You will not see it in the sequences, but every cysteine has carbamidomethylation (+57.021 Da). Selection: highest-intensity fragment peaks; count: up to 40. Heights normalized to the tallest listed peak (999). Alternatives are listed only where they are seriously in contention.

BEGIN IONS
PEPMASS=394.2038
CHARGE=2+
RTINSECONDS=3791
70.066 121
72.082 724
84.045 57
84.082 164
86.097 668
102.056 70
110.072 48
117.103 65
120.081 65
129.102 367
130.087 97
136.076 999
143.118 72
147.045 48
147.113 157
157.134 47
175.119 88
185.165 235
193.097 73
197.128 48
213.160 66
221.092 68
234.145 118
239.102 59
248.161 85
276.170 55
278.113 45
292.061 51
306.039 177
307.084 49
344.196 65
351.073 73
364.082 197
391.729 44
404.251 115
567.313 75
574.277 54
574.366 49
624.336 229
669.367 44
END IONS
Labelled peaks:
- y1, 147.113
- y2, 234.145
- y4, 404.251
- y5, 567.313
- y6, 624.336
- b2, 221.092
- y1-H2O, 129.102
- y1-NH3, 130.087
- a2, 193.097
- internal-GYG, 278.113
- imm K-NH3, 84.082
- imm L/I, 86.097
- imm Y, 136.076
Top candidate: YGYGLSK
Est. probability: 99%
Formula: C37H54N8O11 | Monoisotopic mass: 786.3912 Da | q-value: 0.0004 | From protein: Carboxypeptidase S (CPS1, P27614) | Position in protein: 443-449 | Protein's organism: Saccharomyces cerevisiae | Residues whose order the peaks leave open: G4-L5

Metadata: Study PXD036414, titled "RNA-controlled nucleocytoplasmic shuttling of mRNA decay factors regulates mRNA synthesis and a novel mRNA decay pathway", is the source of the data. Species sampled: Saccharomyces cerevisiae. Conditions of this sample: treatment: anti-FLAG pull-down (bait Xrn1-FLAG); extract: SDS-PAGE in-gel tryptic digest. The proteins had been digested by trypsin. MS instrument: Q Exactive | fragmentation: HCD.